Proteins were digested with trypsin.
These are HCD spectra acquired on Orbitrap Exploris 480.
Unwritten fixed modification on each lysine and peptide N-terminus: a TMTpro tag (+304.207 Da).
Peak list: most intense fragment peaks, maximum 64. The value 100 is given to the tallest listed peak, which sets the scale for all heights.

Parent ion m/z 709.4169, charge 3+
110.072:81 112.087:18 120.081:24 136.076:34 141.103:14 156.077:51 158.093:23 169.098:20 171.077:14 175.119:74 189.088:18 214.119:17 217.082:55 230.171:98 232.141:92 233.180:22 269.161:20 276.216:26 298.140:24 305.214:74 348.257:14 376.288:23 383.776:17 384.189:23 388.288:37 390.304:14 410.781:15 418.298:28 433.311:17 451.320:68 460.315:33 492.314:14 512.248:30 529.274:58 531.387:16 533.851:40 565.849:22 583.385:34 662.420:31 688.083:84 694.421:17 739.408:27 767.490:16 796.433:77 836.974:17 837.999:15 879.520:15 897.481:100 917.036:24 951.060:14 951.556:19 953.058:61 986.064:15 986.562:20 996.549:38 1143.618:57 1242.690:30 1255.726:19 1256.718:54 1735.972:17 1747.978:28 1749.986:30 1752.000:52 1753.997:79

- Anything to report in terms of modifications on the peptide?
  Yes. Reportable: oxidation on M1.

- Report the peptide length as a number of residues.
  Residue count: 14.

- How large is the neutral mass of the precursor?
  Computed: 2125.229 Da. Method: (m/z − 1.00728) × 3.

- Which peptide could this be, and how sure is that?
  M[+15.9949]KVFVTGPLPAEGR - very high

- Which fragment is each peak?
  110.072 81 ?
112.087 18 R-NH3 immonium
120.081 24 F immonium
136.076 34 ?
141.103 14 ?
156.077 51 ?
158.093 23 y1-NH3+
169.098 20 ?
171.077 14 ?
175.119 74 y1+
189.088 18 ?
214.119 17 ?
217.082 55 ?
230.171 98 ?
232.141 92 y2+
233.180 22 ?
269.161 20 ?
276.216 26 ?
298.140 24 int PAE
305.214 74 whole tag
348.257 14 ?
376.288 23 ?
383.776 17 ?
384.189 23 ?
388.288 37 ?
390.304 14 ?
410.781 15 ?
418.298 28 ?
433.311 17 ?
451.320 68 ?
460.315 33 ?
492.314 14 b3++
512.248 30 y5-NH3+
529.274 58 y5+
531.387 16 ?
533.851 40 ?
565.849 22 b4++
583.385 34 ?
662.420 31 ?
688.083 84 prec-CH4SO+++
694.421 17 b7++
739.408 27 y7+
767.490 16 ?
796.433 77 y8+
836.974 17 ?
837.999 15 y13++
879.520 15 ?
897.481 100 y9+
917.036 24 ?
951.060 14 ?
951.556 19 ?
953.058 61 ?
986.064 15 ?
986.562 20 ?
996.549 38 y10+
1143.618 57 y11+
1242.690 30 y12+
1255.726 19 ?
1256.718 54 ?
1735.972 17 ?
1747.978 28 ?
1749.986 30 ?
1752.000 52 ?
1753.997 79 ?

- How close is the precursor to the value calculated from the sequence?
  The mass error is +3.5 ppm, as the calculated m/z is 709.4144.